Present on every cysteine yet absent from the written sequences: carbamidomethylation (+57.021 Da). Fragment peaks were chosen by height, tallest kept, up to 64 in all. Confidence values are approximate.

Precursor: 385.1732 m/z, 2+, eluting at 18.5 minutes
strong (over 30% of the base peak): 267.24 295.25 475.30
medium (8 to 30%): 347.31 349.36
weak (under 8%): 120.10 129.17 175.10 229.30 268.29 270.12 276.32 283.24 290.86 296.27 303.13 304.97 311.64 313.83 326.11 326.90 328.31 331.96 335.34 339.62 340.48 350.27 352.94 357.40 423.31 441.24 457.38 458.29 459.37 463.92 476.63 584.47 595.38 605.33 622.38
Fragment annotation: 267.24 a2 | 295.25 b2 | 347.31 y4 | 423.31 b3 | 457.38 y5-H2O | 458.29 y5-NH3 | 459.37 y5-NH3 isotope | 475.30 y5 | 622.38 y6
Suggested sequence: FM(ox)QAVTG (medium)
Neutral mass: 768.332 Da

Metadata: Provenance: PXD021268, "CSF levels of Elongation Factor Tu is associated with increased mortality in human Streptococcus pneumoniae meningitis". The sample comes from Homo sapiens. Cerebrospinal fluid from adults and adolescents with proven pneumococcal meningitis, sampled on hospital admission before antibiotics, was profiled by label-free quantitative proteomics for host and Streptococcus pneumoniae proteins. Protein levels were compared between patients who survived and those who died, and against published normal CSF proteomes. Sample details: material: cerebrospinal fluid; clinical group: pneumococcal meningitis; time: hospital admission, before antibiotics. Enzyme used for proteolysis: trypsin. Note that the data were acquired on LTQ Orbitrap with CID fragmentation. Fragments were measured at unit resolution, so match them within 0.5 m/z.